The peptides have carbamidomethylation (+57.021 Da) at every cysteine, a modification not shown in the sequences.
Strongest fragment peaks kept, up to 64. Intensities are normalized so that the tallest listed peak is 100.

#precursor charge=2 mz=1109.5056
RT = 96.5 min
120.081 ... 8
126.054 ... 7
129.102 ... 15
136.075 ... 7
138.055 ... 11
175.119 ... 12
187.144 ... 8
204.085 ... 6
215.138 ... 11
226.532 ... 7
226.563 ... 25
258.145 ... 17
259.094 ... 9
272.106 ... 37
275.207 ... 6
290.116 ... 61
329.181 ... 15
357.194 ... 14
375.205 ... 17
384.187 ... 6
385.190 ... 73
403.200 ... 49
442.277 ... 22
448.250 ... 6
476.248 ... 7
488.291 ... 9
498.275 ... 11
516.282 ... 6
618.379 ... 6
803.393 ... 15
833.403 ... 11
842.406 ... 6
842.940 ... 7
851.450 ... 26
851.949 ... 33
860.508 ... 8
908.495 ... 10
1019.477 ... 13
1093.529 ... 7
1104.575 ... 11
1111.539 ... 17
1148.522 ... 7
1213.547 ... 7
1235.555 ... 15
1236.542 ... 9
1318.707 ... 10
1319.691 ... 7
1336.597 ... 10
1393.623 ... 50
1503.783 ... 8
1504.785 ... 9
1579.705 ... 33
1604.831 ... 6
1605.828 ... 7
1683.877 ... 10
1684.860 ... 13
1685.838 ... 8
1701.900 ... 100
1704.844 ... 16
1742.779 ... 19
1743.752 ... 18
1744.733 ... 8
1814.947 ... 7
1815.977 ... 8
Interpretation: SGLAFYWGTSEWSAEEIER (prob. 0.99)
Theoretical neutral mass: 2217.0015 Da
Mass error: -2.2 ppm
Matched intensity: 22%
Bond coverage: 11 of 18
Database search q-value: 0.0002
Protein's organism: Fervidobacterium pennivorans
Observed mass: 2216.997 Da
Stretches of unproven order: S1-L3, S13-E18
What each peak is:
120.081 ... 8 [immonium F]
126.054 ... 7 [?]
129.102 ... 15 [?]
136.075 ... 7 [immonium Y]
138.055 ... 11 [?]
175.119 ... 12 [y1]
187.144 ... 8 [?]
204.085 ... 6 [?]
215.138 ... 11 [?]
226.532 ... 7 [?]
226.563 ... 25 [?]
258.145 ... 17 [b3]
259.094 ... 9 [?]
272.106 ... 37 [?]
275.207 ... 6 [?]
290.116 ... 61 [?]
329.181 ... 15 [b4]
357.194 ... 14 [?]
375.205 ... 17 [?]
384.187 ... 6 [?]
385.190 ... 73 [?]
403.200 ... 49 [?]
442.277 ... 22 [?]
448.250 ... 6 [?]
476.248 ... 7 [b5]
488.291 ... 9 [?]
498.275 ... 11 [?]
516.282 ... 6 [?]
618.379 ... 6 [?]
803.393 ... 15 [?]
833.403 ... 11 [y7]
842.406 ... 6 [?]
842.940 ... 7 [?]
851.450 ... 26 [?]
851.949 ... 33 [?]
860.508 ... 8 [?]
908.495 ... 10 [?]
1019.477 ... 13 [y8]
1093.529 ... 7 [?]
1104.575 ... 11 [?]
1111.539 ... 17 [?]
1148.522 ... 7 [y9]
1213.547 ... 7 [?]
1235.555 ... 15 [y10]
1236.542 ... 9 [?]
1318.707 ... 10 [?]
1319.691 ... 7 [?]
1336.597 ... 10 [y11]
1393.623 ... 50 [y12]
1503.783 ... 8 [?]
1504.785 ... 9 [?]
1579.705 ... 33 [y13]
1604.831 ... 6 [?]
1605.828 ... 7 [?]
1683.877 ... 10 [?]
1684.860 ... 13 [?]
1685.838 ... 8 [?]
1701.900 ... 100 [?]
1704.844 ... 16 [?]
1742.779 ... 19 [y14]
1743.752 ... 18 [?]
1744.733 ... 8 [?]
1814.947 ... 7 [?]
1815.977 ... 8 [?]

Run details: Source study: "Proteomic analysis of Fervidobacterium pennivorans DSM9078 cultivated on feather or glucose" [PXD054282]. Biological source: Fervidobacterium pennivorans DSM 9078. Sample conditions: strain: DSM 9078; genome: CP003260. Cleaved with trypsin. Measurements were performed with Orbitrap Exploris 480 as the instrument.